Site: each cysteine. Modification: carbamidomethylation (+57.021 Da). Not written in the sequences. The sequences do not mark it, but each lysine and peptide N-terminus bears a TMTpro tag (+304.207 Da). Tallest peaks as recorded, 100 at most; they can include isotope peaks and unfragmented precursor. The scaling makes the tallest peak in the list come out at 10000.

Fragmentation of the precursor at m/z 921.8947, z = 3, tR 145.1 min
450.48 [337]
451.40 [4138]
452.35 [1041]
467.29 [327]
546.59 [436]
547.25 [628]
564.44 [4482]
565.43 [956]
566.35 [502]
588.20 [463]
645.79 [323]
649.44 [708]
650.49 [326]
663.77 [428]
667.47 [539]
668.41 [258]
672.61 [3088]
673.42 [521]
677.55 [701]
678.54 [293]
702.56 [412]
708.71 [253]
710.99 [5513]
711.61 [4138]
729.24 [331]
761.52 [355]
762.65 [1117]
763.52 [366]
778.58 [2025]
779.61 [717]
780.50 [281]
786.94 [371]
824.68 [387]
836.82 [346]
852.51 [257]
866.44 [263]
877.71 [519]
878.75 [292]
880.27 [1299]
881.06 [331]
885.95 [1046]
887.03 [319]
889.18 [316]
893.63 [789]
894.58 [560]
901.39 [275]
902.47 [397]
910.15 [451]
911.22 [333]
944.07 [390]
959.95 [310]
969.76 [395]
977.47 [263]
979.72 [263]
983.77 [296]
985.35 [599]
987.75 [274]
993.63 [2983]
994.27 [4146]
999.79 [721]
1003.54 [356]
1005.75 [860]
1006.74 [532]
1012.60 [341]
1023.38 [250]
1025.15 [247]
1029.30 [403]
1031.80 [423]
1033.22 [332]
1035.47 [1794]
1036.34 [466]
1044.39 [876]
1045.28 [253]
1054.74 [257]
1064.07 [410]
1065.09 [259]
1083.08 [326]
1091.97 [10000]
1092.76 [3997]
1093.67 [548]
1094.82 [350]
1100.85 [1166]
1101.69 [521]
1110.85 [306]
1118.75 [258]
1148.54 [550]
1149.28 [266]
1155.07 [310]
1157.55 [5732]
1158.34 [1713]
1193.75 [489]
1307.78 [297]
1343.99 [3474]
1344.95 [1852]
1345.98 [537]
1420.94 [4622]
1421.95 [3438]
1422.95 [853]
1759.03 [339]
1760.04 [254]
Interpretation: FVLNSNITNIPQIQVTLLK (confidence 0.99)
Molecular formula: C115[13C]14H217N27[15N]4O34; Share of listed intensity explained: 60%; Cleavages seen: 10 of 18; Protein match: Dual E2 ubiquitin-conjugating enzyme/E3 ubiquitin-protein ligase BIRC6 (BIRC6, Q9NR09); Protein's organism: Homo sapiens; Residues whose order the peaks leave open: F1-N6, I7-T8, P11-Q12, V15-T16
Annotation: 451.40 [y1]; 564.44 [y2]; 677.55 [y3]; 877.71 [y5]; 1005.75 [y6]; 1118.75 [y7]; 1343.99 [y9]; 672.61 [y9²⁺]; 729.24 [y10²⁺]; 979.72 [b6]; 1193.75 [b8]; 1307.78 [b9]; 1420.94 [b10]; 710.99 [b10²⁺]; 1759.03 [b13]; 880.27 [b13²⁺]; 944.07 [b14²⁺]; 1044.39 [b16²⁺]; 1157.55 [b18²⁺]; 987.75 [y6-H2O]; 1035.47 [b16-H2O²⁺]; 1091.97 [b17-H2O²⁺]; 778.58 [y4 or b4]; 993.63 [y15²⁺ or b15²⁺]; 1100.85 [b17²⁺ or y7-H2O]; 565.43 [y2+i]; 678.54 [y3+i]; 878.75 [y5+i]; 1006.74 [y6+i]; 1344.95 [y9+i]; 1421.95 [b10+i]; 1760.04 [b13+i]

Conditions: This one is from Homo sapiens. Proteins were digested with trypsin. MS instrument: Orbitrap Fusion | fragmentation: CID. Fragment masses are of low resolution, good to about 0.5 m/z.